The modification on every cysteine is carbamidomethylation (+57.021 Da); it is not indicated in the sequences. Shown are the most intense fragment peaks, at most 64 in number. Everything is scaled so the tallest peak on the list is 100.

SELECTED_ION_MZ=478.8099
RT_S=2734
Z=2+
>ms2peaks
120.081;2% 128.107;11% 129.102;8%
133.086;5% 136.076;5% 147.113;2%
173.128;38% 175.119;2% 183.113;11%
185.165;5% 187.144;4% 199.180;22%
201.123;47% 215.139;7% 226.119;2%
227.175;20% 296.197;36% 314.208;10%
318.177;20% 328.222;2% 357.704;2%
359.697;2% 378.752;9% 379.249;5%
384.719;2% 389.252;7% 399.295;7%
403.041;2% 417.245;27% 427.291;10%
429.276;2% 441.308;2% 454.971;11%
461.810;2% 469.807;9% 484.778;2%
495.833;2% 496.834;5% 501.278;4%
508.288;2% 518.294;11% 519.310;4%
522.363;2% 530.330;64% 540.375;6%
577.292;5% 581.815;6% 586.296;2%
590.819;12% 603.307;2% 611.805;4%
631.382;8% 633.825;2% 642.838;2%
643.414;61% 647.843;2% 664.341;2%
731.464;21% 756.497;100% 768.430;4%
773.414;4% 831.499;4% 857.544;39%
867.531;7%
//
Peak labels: 147.113 y1 +K, 318.177 y3 +GN, 417.245 y4 +V, 530.330 y5 +L, 643.414 y6 +I, 756.497 y7 +L, 378.752 y7²⁺, 857.544 y8 +T, 429.276 y8²⁺, 201.123 b2 +VT, 314.208 b3 +L, 427.291 b4 +I, 540.375 b5 +L, 129.102 y1-H2O, 183.113 b2-H2O, 296.197 b3-H2O, 522.363 b5-H2O, 173.128 a2, 399.295 a4, 469.807 p-H2O²⁺, 187.144 internal TL-CO, 199.180 internal LI-CO, 215.139 internal TL, 227.175 internal LI, 328.222 internal TLI, 441.308 internal TLIL
Assignment: VTLILVGNK [firm]
Modified residues: none
Monoisotopic mass: 955.6066 Da
Mass error: -1.4 ppm
Share of listed intensity explained: 75%
From protein: Ras-related and estrogen-regulated growth inhibitor (RERG, Q96A58)
Protein positions: 111-119
Protein's organism: Homo sapiens
Observed mass: 955.605 Da
Residues the ladder does not order: G7-N8

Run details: The biological material was derived from Homo sapiens. The peptide ions were fragmented by HCD.